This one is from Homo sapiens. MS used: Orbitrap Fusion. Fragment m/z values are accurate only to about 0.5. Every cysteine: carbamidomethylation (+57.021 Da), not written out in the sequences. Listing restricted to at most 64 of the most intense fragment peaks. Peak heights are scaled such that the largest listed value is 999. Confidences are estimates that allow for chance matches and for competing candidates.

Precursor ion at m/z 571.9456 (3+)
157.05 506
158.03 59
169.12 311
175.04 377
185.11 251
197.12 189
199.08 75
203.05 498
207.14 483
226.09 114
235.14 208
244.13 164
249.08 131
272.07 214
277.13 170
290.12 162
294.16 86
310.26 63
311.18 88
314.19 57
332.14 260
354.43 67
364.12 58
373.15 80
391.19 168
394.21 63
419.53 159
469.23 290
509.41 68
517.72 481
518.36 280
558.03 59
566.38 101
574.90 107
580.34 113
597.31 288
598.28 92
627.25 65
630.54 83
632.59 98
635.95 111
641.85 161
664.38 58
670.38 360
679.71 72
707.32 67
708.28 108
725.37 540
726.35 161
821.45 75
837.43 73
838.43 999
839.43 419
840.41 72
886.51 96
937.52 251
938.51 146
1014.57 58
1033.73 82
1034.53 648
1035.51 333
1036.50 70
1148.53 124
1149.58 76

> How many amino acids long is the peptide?
It has 14 residues.

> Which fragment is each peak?
175.04 (a2), 185.11 (y1), 203.05 (b2), 235.14 (y3²⁺), 272.07 (b3-H2O), 290.12 (b3), 314.19 (y2-H2O), 332.14 (y2), 469.23 (y3), 517.72 (y8²⁺), 574.90 (y9²⁺), 580.34 (y4-NH3), 597.31 (y4), 598.28 (y4 isotope), 630.54 (y10-H2O²⁺), 707.32 (y5-H2O), 708.28 (y5-NH3), 725.37 (y5), 726.35 (y5 isotope), 821.45 (y6-NH3), 838.43 (y6), 839.43 (y6 isotope), 937.52 (y7), 938.51 (y7 isotope), 1034.53 (y8), 1035.51 (y8 isotope), 1148.53 (y9), 1149.58 (y9 isotope)

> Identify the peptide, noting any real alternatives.
SDSFENPVLQQHFR[Label:13C(6)15N(4)] 99%